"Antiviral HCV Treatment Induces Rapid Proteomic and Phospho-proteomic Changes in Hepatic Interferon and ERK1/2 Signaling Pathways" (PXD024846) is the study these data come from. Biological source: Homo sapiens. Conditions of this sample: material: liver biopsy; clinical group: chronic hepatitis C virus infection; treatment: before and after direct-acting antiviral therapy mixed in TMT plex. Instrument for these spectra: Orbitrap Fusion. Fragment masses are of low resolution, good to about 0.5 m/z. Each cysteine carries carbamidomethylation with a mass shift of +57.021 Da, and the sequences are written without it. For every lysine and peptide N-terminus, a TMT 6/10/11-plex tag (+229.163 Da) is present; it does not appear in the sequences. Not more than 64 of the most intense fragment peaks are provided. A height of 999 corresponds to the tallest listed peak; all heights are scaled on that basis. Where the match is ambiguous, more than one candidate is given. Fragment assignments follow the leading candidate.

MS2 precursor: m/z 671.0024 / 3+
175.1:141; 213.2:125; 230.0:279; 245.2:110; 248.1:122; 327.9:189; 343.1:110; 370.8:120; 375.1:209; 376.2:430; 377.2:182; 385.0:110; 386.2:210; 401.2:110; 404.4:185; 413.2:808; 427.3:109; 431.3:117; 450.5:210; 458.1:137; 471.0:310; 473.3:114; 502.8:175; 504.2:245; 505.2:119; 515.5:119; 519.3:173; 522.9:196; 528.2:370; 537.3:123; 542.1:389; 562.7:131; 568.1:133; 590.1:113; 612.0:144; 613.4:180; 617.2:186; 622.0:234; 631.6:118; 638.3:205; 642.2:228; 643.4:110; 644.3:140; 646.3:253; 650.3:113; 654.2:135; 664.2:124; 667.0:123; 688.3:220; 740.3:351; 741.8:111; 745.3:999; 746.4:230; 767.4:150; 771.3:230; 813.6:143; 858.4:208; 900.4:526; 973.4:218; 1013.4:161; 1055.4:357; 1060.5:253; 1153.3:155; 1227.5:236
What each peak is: 175.1 = y1; 375.1 = y3; 504.2 = y4; 617.2 = y5; 688.3 = y6; 745.3 = y7; 858.4 = y8; 973.4 = y9; 1060.5 = y10; 376.2 = b4^2; 1153.3 = b8; 740.3 = b5-98; 1055.4 = b8-98; 528.2 = b8-98^2; 568.1 = b8-18^2; 613.4 = b10-98^2; 813.6 = b14-98^2; 638.3 = prec-98^3; 746.4 = y7 iso1
Top candidate: S(+79.97)PQESLSDLGAIESLR
Match probability: 80%
Runners-up: SPQES(+79.97)LSDLGAIESLR (confidence 20%)
The doubt is over which residue is modified.
Taxon: Homo sapiens